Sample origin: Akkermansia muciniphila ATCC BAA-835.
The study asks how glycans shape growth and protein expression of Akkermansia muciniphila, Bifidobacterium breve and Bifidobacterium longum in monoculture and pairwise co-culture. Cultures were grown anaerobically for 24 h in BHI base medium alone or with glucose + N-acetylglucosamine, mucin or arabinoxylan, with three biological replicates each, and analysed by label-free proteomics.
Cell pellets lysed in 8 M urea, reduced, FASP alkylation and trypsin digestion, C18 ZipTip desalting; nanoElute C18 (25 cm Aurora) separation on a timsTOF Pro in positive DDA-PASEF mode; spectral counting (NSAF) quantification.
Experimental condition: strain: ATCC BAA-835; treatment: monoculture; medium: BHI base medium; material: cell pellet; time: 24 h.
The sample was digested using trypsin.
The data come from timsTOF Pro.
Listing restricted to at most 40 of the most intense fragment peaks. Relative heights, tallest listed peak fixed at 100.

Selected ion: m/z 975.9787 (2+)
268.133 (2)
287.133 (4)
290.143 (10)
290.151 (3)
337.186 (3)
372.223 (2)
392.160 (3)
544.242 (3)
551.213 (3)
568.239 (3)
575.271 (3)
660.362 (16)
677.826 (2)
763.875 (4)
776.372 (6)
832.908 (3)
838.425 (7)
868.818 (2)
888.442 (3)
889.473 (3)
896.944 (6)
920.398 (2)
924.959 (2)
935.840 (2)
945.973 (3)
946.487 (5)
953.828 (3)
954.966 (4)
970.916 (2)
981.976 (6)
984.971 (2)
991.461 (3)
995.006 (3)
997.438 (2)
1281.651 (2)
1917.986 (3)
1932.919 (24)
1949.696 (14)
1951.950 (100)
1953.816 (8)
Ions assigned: y6 at 660.362; y2 at 290.143; y16^2+ at 896.944; y14^2+ at 776.372; b3 at 287.133; y15^2+ at 832.908
Matches: {"ASQLSNNNYALDGTVIDR": "moderate"}
Measured neutral mass: 1949.943 Da